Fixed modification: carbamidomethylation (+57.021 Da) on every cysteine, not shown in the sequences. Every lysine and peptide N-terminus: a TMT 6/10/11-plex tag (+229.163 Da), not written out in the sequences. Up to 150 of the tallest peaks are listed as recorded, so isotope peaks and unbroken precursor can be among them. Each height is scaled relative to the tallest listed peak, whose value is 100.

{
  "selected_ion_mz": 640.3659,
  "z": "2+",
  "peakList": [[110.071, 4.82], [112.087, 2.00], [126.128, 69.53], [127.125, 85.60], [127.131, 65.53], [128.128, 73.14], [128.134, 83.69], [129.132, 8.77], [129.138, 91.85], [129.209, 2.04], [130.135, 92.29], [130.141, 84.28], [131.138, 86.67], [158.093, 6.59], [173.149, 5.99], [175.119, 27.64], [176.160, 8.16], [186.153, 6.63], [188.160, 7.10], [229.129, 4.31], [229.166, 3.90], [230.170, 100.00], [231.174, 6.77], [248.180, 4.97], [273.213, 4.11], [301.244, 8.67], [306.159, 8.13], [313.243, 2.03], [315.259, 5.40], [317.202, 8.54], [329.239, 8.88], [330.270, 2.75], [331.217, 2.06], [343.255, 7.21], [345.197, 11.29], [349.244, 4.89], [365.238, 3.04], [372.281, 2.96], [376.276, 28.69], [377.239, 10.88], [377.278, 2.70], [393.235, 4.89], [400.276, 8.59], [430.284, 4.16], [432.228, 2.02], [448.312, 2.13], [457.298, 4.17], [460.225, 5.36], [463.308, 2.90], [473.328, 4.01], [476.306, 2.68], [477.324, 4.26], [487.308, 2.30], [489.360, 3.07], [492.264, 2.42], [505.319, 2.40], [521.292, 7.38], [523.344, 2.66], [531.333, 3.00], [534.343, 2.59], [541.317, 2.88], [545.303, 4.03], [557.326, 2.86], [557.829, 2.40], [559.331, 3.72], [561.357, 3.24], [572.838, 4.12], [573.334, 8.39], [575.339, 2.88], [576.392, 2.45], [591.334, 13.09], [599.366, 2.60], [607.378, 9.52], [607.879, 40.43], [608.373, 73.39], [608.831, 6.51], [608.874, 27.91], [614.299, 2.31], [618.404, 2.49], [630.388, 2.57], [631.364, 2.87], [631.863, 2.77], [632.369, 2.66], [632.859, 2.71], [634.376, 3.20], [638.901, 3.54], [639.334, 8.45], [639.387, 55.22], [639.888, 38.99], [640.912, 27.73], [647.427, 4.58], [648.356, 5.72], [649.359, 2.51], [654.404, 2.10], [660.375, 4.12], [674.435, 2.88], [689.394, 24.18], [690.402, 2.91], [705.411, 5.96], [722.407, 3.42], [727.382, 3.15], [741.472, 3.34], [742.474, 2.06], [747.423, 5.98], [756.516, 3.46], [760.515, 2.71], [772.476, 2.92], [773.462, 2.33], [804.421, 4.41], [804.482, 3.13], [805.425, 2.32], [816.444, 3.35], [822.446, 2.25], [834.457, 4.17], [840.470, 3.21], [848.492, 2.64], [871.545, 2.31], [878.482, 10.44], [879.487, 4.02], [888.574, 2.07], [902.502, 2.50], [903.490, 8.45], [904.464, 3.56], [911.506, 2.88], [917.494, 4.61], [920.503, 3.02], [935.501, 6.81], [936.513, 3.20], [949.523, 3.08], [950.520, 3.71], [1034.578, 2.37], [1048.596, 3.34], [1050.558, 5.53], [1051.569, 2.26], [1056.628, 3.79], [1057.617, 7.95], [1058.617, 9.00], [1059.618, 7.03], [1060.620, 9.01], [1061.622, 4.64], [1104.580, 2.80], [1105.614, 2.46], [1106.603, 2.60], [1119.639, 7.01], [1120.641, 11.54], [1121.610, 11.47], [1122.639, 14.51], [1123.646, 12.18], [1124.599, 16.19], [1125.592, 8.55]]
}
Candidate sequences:
1. FVDGVSTVAR, probability 0.99
Modifications: only the fixed ones
Molecular formula: C54[13C]4H95N14[15N]O17
Mass error: +2.9 ppm
Share of listed intensity explained: 57%
From protein: Structural maintenance of chromosomes protein (Smc2, D4A5Q2)
Location: 1161-1170
Taxon: Rattus norvegicus
Annotation: 230.17: whole tag, 130.14: reporter ion, 129.14: reporter ion, 131.14: reporter ion, 127.13: reporter ion, 130.14: reporter ion, 128.13: reporter ion, 128.13: reporter ion, 126.13: reporter ion, 127.13: reporter ion, 175.12: y1, 689.39: y7, 591.33: b3, 345.20: y7(2+), 377.24: b1, 129.13: reporter ion, 903.49: y9, 935.50: b7, 231.17: whole tag 13C, 158.09: y1-NH3, 747.42: b5, 648.36: b4, 349.24: a1, 917.49: b7-H2O, 804.42: y8, 229.13: y2-NH3, 834.46: b6, 816.44: b6-H2O, 936.51: b7 13C, 690.40: y7 13C, 631.36: parent-H2O(2+), 631.86: parent-H2O(2+) 13C, 476.31: b2, 632.37: parent-H2O(2+) 13C2, 649.36: b4 13C, 1105.61: b9, 1034.58: b8, 805.43: y8 13C, 448.31: a2, 112.09: imm R-NH3

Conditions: Taxonomy: Rattus norvegicus. Sample conditions: strain: INS-1E; material: cell lysate; medium: Krebs-Ringer bicarbonate HEPES buffer; multiplexed conditions: high glucose 16.7 mM and low glucose 2.5 mM at 5, 30 and 60 min. Digest: trypsin. Run on LTQ Orbitrap Elite.